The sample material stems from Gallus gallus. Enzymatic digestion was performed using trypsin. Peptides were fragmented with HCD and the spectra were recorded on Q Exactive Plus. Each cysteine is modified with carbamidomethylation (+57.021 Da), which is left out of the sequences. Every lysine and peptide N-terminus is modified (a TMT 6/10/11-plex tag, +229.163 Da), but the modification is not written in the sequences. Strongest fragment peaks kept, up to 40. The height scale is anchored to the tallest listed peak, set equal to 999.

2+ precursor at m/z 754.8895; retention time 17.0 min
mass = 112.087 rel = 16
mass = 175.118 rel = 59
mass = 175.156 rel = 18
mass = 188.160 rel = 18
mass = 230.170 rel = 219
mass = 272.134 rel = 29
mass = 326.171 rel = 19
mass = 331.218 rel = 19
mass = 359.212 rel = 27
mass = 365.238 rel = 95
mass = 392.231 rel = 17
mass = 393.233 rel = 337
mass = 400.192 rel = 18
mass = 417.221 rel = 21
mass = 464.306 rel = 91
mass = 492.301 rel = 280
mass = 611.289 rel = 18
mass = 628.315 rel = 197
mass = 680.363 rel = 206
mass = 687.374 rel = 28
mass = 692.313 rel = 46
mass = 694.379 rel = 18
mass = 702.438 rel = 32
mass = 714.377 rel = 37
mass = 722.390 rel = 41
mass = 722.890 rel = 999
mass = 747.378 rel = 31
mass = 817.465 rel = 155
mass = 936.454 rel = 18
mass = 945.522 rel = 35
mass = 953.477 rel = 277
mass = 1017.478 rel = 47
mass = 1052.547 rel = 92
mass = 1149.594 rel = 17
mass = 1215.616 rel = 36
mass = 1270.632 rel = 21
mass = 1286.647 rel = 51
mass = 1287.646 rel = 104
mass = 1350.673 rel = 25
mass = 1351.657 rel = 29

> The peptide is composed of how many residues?
10 residues long.

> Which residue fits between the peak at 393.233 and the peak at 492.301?
The peaks are 99.068 apart, matching valine (V) with residue mass 99.068.

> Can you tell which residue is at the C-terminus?
Arginine, i.e. R.

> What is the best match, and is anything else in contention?
1) YVPLDQM(+15.99)QNR	0.99

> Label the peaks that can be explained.
175.118 = y1, 417.221 = y3, 692.313 = y5, 1017.478 = y8, 393.233 = b1, 492.301 = b2, 702.438 = b4, 817.465 = b5, 945.522 = b6, 272.134 = y2-NH3, 400.192 = y3-NH3, 628.315 = y5-CH4SO, 953.477 = y8-CH4SO, 1052.547 = y9-CH4SO, 365.238 = a1, 464.306 = a2, 722.890 = precursor-CH4SO 2+, 326.171 = internal PLD, 112.087 = imm. R-NH3, 230.170 = cleaved tag

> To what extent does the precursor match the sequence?
Calc. m/z 754.8901, error -0.8 ppm.

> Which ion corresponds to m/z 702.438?
The ion observed at m/z 702.438 is b4. It represents the first 4 residues (YVPL), charge 1+.

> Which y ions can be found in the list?
y1, y3, y5 and y8.

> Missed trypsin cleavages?
Zero missed sites.